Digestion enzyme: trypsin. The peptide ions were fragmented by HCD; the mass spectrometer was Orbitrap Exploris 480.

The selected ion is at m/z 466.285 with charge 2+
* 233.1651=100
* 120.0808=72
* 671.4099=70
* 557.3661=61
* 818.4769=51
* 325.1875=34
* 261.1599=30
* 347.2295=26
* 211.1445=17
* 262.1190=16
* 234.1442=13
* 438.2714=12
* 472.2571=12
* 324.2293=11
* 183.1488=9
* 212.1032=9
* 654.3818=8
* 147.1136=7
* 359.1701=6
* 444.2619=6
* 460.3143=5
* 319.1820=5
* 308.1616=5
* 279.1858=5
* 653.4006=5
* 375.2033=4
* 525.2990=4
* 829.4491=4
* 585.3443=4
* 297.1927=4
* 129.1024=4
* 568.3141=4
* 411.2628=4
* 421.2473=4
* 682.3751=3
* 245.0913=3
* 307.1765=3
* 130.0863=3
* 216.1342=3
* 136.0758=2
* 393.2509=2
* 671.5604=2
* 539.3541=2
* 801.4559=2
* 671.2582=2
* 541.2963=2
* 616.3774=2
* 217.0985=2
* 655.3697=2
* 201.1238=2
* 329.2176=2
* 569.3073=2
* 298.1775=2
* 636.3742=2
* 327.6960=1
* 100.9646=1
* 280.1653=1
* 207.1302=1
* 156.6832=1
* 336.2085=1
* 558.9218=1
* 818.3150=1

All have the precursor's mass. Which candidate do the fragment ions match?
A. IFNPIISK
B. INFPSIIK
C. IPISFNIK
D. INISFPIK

It's A: IFNPIISK. Matching b and y ions: 13 for A, 7 for B, 6 for C and 2 for D.

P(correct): 0.99
Fragment assignments: a2 (233.1651), immonium F (120.0808), y6 (671.4099), y5 (557.3661), y7 (818.4769), int. NPI (325.1875), b2 (261.1599), y3 (347.2295), int. PI (211.1445), int. FN (262.1190), y2 (234.1442), int. NPII (438.2714), b4 (472.2571), int. PII (324.2293), int. PI-CO (183.1488), int. NP (212.1032), y6-NH3 (654.3818), y1 (147.1136), int. FNP (359.1701), a4 (444.2619), y4 (460.3143), y5 2+ (279.1858), y6-H2O (653.4006), b3 (375.2033), b5 (585.3443), y1-H2O (129.1024), b5-NH3 (568.3141), int. PIIS (411.2628), y1-NH3 (130.0863), y2-H2O (216.1342), y5-H2O (539.3541), y7-NH3 (801.4559), int. IS (201.1238), y3-H2O (329.2176), y6-NH3 2+ (327.6960), y6 2+ (336.2085)